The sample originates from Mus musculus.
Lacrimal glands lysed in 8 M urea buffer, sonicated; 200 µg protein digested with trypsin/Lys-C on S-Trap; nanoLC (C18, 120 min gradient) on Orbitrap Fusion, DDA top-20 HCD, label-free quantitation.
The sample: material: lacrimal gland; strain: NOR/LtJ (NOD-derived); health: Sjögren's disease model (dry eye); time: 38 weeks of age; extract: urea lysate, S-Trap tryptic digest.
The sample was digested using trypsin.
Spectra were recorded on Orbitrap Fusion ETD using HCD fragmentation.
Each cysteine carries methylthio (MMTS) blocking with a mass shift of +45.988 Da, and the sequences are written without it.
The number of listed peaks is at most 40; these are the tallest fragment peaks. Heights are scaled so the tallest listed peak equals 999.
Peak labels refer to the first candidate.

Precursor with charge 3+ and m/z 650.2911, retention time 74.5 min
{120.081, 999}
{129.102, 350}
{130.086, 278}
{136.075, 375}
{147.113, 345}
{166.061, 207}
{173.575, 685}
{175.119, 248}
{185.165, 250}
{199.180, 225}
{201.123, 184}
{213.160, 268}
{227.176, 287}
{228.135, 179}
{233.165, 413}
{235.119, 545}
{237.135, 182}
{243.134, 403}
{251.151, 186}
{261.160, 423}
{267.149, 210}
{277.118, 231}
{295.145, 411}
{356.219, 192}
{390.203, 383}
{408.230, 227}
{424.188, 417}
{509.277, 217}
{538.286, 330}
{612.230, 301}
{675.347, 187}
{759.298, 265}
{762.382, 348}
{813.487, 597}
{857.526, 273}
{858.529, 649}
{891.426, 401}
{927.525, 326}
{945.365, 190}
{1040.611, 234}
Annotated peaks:
120.081 immonium F
129.102 y1-H2O
130.086 y1-NH3
136.075 immonium Y
147.113 y1
390.203 int(FLE)
538.286 y4
612.230 int(PHLCD)
675.347 y5
759.298 int(PHLCDF)
762.382 y6
891.426 y7
945.365 b8
Candidate: ADPHLCDFLESHYLDK 90%
Mods: only the fixed ones; Chemical formula: C86H125N21O27S2; Theoretical neutral mass: 1947.8495 Da; Intensity explained: 35%; Backbone bonds with an ion: 6 of 15; Order not shown by the fragments: A1-F8, Y13-D15